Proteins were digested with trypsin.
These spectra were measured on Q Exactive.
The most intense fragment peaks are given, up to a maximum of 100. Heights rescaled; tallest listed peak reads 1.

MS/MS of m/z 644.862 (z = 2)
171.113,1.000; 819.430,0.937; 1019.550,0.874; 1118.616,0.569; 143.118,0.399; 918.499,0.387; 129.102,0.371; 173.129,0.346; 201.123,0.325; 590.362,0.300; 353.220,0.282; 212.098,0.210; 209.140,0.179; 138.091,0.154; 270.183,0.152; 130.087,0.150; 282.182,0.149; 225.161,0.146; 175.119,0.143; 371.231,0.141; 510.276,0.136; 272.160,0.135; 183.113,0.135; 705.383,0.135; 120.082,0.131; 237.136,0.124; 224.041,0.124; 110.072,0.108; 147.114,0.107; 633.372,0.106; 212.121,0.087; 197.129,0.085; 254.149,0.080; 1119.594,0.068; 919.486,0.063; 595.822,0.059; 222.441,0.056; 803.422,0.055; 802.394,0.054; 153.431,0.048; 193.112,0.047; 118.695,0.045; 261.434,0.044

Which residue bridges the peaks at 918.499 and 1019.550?
The interval measures 101.051 and matches threonine (T), residue mass 101.048.

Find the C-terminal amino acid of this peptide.
K, lysine.

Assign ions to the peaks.
129.102 = y1-H2O; 130.087 = y1-NH3; 143.118 = a2; 147.114 = y1; 171.113 = b2; 173.129 = int. VT-CO; 183.113 = int. VT-H2O; 201.123 = int. VT; 254.149 = int. AVT-H2O; 270.183 = b3; 272.160 = int. AVT; 353.220 = b4-H2O; 371.231 = b4; 510.276 = y9 2+; 590.362 = y5; 705.383 = y6; 802.394 = y7-NH3; 819.430 = y7; 918.499 = y8; 1019.550 = y9; 1118.616 = y10

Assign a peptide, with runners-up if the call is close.
VAVTVNDSISRK (prob. 99%)

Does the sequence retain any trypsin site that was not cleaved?
n = 1; after R11.

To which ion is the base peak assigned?
m/z 171.113, ion b2, the first 2 residues (VA), charge 1+.

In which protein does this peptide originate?
Pyruvate kinase (pyk, P80885), residues 399 to 410.

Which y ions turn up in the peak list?
y1, y5, y6, y7, y8, y9 and y10.